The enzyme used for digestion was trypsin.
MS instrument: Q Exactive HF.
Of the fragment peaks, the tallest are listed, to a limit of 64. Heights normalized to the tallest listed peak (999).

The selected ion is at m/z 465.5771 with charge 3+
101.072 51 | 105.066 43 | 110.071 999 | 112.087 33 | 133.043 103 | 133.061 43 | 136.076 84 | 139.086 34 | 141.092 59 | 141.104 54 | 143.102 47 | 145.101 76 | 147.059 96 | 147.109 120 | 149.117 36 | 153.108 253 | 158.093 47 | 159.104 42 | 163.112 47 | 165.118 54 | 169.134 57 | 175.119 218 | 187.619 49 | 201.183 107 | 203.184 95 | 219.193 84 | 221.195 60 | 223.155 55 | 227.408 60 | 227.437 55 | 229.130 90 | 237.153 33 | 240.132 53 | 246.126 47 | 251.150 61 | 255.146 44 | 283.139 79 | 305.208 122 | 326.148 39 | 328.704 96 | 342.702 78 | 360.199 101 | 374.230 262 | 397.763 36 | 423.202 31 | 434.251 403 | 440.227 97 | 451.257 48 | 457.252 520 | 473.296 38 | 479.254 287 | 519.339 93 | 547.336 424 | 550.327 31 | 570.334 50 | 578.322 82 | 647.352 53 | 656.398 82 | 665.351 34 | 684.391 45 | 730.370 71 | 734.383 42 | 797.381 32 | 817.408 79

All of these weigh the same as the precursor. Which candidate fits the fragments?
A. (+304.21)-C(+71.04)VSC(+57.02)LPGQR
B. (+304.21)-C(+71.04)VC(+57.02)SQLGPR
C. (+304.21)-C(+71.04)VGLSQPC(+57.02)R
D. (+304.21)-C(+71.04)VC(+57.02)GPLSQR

Answer: A
Totals of matched b and y ions: 10 for A, 5 for B, 4 for C and 4 for D.

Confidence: fairly confident
Explained peaks:
101.072  immonium Q
112.087  immonium R-NH3
133.043  immonium C(cam)
158.093  y1-NH3
175.119  y1
229.130  y4²⁺
283.139  internal PGQ
360.199  y3
440.227  y4-NH3
451.257  a1
457.252  y4
479.254  b1
550.327  a2
570.334  y5
578.322  b2
647.352  b3-H2O
665.351  b3
730.370  y6
817.408  y7